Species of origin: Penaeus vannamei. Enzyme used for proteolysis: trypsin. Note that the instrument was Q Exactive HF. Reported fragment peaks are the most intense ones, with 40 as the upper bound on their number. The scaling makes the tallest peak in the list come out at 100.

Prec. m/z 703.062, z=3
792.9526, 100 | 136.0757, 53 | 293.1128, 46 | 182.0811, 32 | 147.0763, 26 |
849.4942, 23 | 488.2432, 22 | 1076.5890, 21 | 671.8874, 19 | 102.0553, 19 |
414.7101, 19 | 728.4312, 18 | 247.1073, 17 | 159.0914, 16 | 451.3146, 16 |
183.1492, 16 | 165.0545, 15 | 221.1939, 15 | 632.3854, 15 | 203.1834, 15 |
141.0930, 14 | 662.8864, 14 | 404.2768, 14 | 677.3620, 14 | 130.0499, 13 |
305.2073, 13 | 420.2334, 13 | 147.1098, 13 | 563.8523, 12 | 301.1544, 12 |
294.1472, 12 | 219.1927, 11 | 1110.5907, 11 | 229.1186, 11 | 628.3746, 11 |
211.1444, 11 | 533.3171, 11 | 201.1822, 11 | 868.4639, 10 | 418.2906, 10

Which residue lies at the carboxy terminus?
Y, that is, tyrosine.

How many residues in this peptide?
The peptide is 12 residues long.

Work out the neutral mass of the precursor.
2106.164 Da [(m/z − 1.00728) × 3].

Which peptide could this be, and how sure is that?
[iTRAQ8plex]-FK[iTRAQ8plex]LEESLELVEY (confidence 0.99)

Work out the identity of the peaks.
  102.0553 imm. E
  136.0757 imm. Y
  182.0811 y1
  229.1186 VE internal
  293.1128 y2-H2O
  563.8523 b4(2+)
  628.3746 b5(2+)
  662.8864 b6-H2O(2+)
  671.8874 b6(2+)
  728.4312 b7(2+)
  792.9526 b8(2+)
  849.4942 b9(2+)

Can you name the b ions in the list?
b4, b5, b6, b7, b8 and b9.

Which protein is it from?
Serpin 3 (A0A0A0U6U7), residues 306 to 317 (not unique: other genes encoding it, 1).

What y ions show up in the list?
y1.